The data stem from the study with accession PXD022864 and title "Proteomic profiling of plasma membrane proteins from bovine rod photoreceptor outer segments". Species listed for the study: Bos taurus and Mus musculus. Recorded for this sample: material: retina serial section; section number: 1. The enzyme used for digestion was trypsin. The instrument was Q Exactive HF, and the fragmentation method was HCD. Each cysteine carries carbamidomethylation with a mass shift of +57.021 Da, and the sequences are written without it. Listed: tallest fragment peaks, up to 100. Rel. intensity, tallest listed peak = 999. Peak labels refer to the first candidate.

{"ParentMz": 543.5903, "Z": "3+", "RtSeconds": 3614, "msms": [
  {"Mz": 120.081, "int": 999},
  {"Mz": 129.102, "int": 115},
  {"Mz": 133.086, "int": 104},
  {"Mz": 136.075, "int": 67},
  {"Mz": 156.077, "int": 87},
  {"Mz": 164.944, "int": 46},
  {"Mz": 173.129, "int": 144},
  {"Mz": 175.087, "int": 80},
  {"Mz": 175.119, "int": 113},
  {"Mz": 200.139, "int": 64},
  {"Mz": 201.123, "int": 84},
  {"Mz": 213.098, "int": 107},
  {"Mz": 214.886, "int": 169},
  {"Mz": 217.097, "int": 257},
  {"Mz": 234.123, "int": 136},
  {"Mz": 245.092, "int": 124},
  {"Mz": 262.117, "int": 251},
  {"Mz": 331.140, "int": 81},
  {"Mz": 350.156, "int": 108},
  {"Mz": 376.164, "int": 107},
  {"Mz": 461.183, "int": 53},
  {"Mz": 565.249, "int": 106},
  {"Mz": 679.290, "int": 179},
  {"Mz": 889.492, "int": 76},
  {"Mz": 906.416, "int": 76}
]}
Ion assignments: y1 +H = 156.077 | y2 +G = 213.098 | y3 +H = 350.156 | y5 +TN = 565.249 | y6 +N = 679.290 | y8 +NL = 906.416 | b2 +FN = 262.117 | b3 +N = 376.164 | y6-H2O²⁺ = 331.140 | b2-NH3 = 245.092 | a2 = 234.123 | int. SL-CO = 173.129 | int. SL = 201.123 | immonium F = 120.081
Potential peptides:
1) FNNFSLNLNTNHGH (prob. 0.99)
Modified residues: none; Bond coverage: 8 of 13; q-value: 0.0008; Observed mass: 1627.749 Da; Cleavage: one end was not made by the enzyme